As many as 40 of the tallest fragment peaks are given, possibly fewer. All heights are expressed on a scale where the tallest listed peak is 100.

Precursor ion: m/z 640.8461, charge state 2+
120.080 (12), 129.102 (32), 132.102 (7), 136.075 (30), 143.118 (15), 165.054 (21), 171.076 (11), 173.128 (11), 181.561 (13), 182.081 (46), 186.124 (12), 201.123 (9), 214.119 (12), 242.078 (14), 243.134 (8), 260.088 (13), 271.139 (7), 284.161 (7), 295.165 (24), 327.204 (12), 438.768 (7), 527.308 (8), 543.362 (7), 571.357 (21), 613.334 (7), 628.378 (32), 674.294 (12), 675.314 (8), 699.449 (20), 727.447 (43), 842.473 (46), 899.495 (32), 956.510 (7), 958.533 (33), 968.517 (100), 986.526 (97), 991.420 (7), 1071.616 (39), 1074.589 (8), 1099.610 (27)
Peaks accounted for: 182.081 y1 +Y | 295.165 y2 +L | 571.357 b5 | 628.378 b6 +G | 727.447 b7 +V | 842.473 b8 +D | 899.495 b9 +G | 986.526 b10 +S | 1099.610 b11 +L | 968.517 b10-H2O | 543.362 a5 | 699.449 a7 | 958.533 a10 | 1071.616 a11 | 173.128 TV-CO internal | 201.123 TV internal | 242.078 DGS-H2O internal | 260.088 DGS internal | 136.075 Imm-Y
Possible identities:
* LRTTVGVDGSLY, high
Modifications: none
Molecular formula: C56H93N15O19
Precursor mass error: +0.3 ppm
Explained intensity: 74%
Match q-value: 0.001
Protein match: Hexokinase-1 (HK1, P19367)
Position in protein: 406-417
Species: Homo sapiens

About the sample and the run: Sample from Homo sapiens. Protein cleavage by chymotrypsin. Acquisition: HCD on Orbitrap Eclipse.